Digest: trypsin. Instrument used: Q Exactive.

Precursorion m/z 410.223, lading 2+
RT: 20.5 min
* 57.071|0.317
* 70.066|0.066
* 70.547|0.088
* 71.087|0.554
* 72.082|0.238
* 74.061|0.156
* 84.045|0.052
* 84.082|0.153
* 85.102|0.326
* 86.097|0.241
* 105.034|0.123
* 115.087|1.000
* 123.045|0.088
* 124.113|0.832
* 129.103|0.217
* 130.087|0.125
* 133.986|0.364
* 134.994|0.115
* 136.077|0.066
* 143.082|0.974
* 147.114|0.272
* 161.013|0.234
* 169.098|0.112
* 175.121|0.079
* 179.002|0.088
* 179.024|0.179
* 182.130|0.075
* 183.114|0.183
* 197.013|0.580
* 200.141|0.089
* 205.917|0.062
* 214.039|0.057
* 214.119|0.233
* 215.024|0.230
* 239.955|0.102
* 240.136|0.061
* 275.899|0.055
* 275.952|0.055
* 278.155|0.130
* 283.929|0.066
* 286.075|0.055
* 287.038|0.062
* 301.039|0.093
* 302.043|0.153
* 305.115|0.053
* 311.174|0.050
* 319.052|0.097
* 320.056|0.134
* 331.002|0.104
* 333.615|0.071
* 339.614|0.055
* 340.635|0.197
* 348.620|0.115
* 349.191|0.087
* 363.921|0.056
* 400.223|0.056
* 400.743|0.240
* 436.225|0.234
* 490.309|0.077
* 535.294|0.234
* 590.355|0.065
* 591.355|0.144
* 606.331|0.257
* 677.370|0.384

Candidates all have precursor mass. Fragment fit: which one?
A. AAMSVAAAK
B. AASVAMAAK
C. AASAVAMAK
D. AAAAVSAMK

D
b and y ions matched in the spectrum: 3 for A, 4 for B, 5 for C and 9 for D.

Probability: 0.99
Interpreted peaks:
  147.114 y1
  278.155 y2
  349.191 y3
  436.225 y4
  535.294 y5
  606.331 y6
  677.370 y7
  143.082 b2
  214.119 b3
  129.103 y1-H2O
  130.087 y1-NH3
  115.087 a2
  72.082 imm(V)
  84.082 imm(K-NH3)